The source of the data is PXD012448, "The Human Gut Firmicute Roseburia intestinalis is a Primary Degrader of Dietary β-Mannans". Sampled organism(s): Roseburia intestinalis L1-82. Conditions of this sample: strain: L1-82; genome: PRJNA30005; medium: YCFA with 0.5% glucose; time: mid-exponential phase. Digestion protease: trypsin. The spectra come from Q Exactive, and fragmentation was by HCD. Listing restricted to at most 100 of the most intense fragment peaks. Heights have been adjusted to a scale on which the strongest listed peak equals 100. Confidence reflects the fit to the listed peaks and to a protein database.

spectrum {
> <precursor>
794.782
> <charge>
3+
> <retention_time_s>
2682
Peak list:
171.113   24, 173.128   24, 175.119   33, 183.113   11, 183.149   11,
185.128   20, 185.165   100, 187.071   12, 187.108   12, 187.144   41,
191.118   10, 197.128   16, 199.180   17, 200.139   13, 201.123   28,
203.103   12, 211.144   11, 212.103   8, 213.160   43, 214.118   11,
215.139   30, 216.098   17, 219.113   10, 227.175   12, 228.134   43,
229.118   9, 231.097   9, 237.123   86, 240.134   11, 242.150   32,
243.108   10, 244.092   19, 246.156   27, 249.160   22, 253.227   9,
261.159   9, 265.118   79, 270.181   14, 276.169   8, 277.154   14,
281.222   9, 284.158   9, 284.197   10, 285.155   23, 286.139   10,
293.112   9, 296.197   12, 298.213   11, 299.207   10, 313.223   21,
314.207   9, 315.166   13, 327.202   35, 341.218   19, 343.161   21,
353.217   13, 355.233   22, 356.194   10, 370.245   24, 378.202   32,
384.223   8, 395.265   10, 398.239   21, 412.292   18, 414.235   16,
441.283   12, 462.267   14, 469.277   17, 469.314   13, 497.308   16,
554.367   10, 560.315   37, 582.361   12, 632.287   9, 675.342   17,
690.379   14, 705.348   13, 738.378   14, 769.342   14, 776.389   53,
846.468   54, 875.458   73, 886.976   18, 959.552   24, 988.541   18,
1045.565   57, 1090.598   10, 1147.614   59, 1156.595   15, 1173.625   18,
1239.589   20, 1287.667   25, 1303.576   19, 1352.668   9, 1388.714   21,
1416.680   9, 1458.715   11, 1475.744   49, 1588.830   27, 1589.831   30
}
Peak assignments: {"y1": 175.119, "y2": 246.156, "y4": 560.315, "y5": 675.342, "y6": 776.389, "y7": 875.458, "y8": 988.541, "y9": 1045.565, "y10": 1173.625, "y11": 1287.667, "y12": 1388.714, "y13": 1475.744, "y13^2+": 738.378, "y14": 1588.830, "y16^2+": 886.976, "b2": 213.160, "b3": 270.181, "b4": 327.202, "b6": 497.308, "y10-NH3": 1156.595, "y13-NH3": 1458.715, "a2": 185.165, "a4": 299.207, "a6": 469.314, "internal LGG": 228.134, "internal GIA": 242.150, "internal LGI": 284.197, "internal GGLG": 285.155, "internal ILS-H2O": 296.197, "internal IAI": 298.213, "internal ILS": 314.207, "internal LGGL": 341.218, "internal LGIA": 355.233, "internal QGIV": 398.239, "y14 iso1": 1589.831}
ID: VLGGLGIAILSTNQGIVTDK[+57.0215]EAR - 65% or VLGGLGIAILSTNQGIVTDKE[+57.0215]AR - 10%